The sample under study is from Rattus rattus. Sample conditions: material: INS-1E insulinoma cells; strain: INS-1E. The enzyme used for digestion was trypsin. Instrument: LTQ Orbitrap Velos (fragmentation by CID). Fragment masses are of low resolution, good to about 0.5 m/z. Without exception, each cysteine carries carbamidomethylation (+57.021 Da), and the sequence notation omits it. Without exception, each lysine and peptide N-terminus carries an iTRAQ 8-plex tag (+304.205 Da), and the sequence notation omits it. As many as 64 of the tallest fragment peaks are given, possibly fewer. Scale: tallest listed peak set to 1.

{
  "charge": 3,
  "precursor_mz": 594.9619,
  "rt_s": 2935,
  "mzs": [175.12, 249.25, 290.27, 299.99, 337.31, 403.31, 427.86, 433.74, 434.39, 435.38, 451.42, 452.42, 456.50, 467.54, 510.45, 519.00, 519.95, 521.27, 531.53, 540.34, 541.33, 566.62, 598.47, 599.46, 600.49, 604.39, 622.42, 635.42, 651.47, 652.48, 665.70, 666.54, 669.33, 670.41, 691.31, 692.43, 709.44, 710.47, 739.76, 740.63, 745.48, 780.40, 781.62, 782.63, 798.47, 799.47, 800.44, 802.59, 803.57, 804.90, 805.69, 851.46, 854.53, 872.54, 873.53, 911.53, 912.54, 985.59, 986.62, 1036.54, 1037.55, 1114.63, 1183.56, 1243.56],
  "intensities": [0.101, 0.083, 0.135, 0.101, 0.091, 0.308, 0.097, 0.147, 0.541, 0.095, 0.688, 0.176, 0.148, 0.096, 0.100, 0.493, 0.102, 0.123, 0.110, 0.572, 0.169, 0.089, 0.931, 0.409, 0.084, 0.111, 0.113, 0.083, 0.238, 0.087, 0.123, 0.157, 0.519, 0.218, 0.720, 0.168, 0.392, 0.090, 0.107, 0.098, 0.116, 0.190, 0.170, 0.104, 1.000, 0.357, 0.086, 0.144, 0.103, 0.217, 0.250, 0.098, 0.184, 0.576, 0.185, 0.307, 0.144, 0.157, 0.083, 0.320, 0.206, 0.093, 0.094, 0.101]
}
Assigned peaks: y6 (798.47) | b9++ (691.31) | b5 (872.54) | y4 (540.34) | b1 (434.39) | y5 (669.33) | b4 (709.44) | y6 M+1 (799.47) | y3 (403.31) | y7 (911.53) | y5 M+1 (670.41) | b11++ (804.90) | y6-H2O (780.40) | b5 M+1 (873.53) | b5-H2O (854.53) | y4 M+1 (541.33) | y11-H2O++ (666.54) | b6 (985.59) | y7++ (456.50) | y7 M+1 (912.54) | y2 (290.27) | b2 (521.27) | b3 (622.42) | b3-H2O (604.39) | y1 (175.12) | b8 (1243.56) | b1 M+1 (435.38) | b7 (1114.63) | b4 M+1 (710.47) | b6 M+1 (986.62)
Possible sequences:
1. ESTSYIEEHIDR, 0.99
Modifications: only the fixed ones; Calculated monoisotopic mass: 1781.8739 Da; Explained intensity: 56%; Bonds covered: 11 of 11; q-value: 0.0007; Protein: Vacuolar protein sorting-associated protein 33B (Vps33b, Q63616); Residues: 378-389; Stretches of unproven order: none